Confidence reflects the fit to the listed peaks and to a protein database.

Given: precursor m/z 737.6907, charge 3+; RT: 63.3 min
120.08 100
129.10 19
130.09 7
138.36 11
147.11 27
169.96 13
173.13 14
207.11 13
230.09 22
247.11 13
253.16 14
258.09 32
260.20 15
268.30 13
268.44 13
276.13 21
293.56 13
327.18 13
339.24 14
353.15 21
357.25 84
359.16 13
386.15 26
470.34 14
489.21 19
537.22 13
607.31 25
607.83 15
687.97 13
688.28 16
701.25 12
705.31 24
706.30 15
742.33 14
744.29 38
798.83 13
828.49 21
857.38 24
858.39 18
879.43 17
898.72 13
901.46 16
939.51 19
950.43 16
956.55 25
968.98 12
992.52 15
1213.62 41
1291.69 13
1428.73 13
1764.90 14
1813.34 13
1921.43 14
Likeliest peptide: VM(ox)QNFSFQPC(cam)QETQIPLK
Conf.: 0.99
Mods: oxidation on M2 and carbamidomethylation on C10; Chemical formula: C97H151N25O30S2; Mass error: +0.1 ppm; Explained intensity: 57%; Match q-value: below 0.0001; Protein match: Cytochrome P450 3A41 (Cyp3a41a, Q9JMA7); Residues: 460-477; Stretches of unproven order: V1-M2, Q3-N4, F5-Q8, P9-C10, E12-Q14
Annotated peaks: Imm-F 120.08 | y1-H2O 129.10 | y1-NH3 130.09 | y1 147.11 | int(PC(cam)-CO) 230.09 | b2 247.11 | int(PC(cam)) 258.09 | y2 260.20 | int(FQ) 276.13 | y3-H2O 339.24 | y3 357.25 | int(QPC(cam)) 386.15 | y4 470.34 | b4 489.21 | y10++ 607.31 | b6-H2O 705.31 | int(PC(cam)QETQ) 744.29 | y7 828.49 | y8-NH3 939.51 | y8 956.55 | y10 1213.62

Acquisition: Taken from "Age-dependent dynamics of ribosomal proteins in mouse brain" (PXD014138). The sample comes from Mus musculus. Recorded for this sample: strain: CD-1 IGS. Proteolysis: trypsin. Source instrument: Orbitrap Fusion.